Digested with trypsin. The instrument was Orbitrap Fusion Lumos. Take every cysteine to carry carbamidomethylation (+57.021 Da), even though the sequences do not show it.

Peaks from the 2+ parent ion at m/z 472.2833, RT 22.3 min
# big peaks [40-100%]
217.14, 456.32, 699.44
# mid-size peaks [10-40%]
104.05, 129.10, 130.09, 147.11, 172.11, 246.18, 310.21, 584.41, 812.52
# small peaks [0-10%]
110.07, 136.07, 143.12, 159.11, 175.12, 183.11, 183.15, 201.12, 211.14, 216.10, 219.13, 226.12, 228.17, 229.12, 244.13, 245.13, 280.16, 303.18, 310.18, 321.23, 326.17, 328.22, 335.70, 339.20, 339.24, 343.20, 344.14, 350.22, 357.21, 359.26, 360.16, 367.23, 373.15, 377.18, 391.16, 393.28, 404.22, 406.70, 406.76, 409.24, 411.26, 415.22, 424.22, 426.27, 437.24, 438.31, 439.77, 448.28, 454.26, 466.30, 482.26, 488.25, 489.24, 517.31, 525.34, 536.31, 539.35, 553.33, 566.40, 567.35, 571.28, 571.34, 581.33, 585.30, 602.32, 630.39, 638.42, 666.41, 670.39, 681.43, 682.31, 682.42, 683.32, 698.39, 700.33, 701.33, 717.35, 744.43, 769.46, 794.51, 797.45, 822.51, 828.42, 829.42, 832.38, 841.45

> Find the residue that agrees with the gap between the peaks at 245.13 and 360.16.
Subtraction gives 115.03, which matches the residue mass of aspartate (D) (115.03).

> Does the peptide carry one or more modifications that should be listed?
Negative.

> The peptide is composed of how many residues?
Residues: 8.

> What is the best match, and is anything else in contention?
1) MIDKPIVK	high, 99%

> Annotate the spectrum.
104.05 -> immonium M; 129.10 -> y1-H2O; 130.09 -> y1-NH3; 147.11 -> y1; 183.15 -> int. PI-CO; 201.12 -> int. ID-CO; 211.14 -> int. PI; 217.14 -> a2; 228.17 -> y2-H2O; 229.12 -> int. ID; 244.13 -> int. DK; 245.13 -> b2; 246.18 -> y2; 310.21 -> int. PIV; 339.24 -> int. KPI; 350.22 -> y6++; 357.21 -> int. IDK; 359.26 -> y3; 360.16 -> b3; 406.76 -> y7++; 438.31 -> y4-H2O; 454.26 -> int. IDKP; 456.32 -> y4; 488.25 -> b4; 584.41 -> y5; 585.30 -> b5; 670.39 -> a6; 681.43 -> y6-H2O; 698.39 -> b6; 699.44 -> y6; 769.46 -> a7; 794.51 -> y7-H2O; 797.45 -> b7; 812.52 -> y7

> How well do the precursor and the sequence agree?
Theoretical m/z 472.2859; mass error -5.5 ppm.

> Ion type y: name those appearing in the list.
y1, y2, y3, y4, y5, y6 and y7.